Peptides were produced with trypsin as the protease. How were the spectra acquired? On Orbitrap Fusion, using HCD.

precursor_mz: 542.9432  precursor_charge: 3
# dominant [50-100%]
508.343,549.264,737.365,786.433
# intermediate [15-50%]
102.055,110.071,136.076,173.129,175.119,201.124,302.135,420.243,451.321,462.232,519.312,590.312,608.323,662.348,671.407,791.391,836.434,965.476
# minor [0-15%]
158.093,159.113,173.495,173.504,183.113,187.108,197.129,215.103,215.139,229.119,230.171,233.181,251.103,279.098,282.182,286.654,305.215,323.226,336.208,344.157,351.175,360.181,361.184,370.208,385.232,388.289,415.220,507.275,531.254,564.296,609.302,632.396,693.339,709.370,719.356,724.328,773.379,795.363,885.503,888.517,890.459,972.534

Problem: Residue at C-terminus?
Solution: Arginine, written R.

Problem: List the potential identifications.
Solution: [TMTpro]-DSTEVEISTGER
P(correct): 99%

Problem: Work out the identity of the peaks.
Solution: b4 at 737.365 | y5 at 549.264 | y6 at 662.348 | y7 at 791.391 | internal IS at 201.124 | b6 at 965.476 | b3 at 608.323 | b5 at 836.434 | immonium E at 102.055 | y1 at 175.119 | b3-H2O at 590.312 | y4 at 462.232 | internal IS-CO at 173.129 | b1 at 420.243 | a4 at 709.370 | intact tag at 305.215 | y3 at 361.184 | y8 at 890.459 | internal IS-H2O at 183.113 | b2 at 507.275 | internal EV at 229.119 | y1-NH3 at 158.093 | y7-H2O at 773.379 | b4-H2O at 719.356 | y3-NH3 at 344.157 | y5-H2O at 531.254

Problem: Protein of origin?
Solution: Dedicator of cytokinesis protein 7 (Dock7, Q8R1A4), residues 418 to 429.

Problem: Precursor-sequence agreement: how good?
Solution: The mass error is +0.5 ppm, as the calculated m/z is 542.9429.

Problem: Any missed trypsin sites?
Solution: The peptide contains none.

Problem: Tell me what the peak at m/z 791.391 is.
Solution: m/z 791.391 is assigned as y7, that is, the last 7 residues (EISTGER), charge 1+.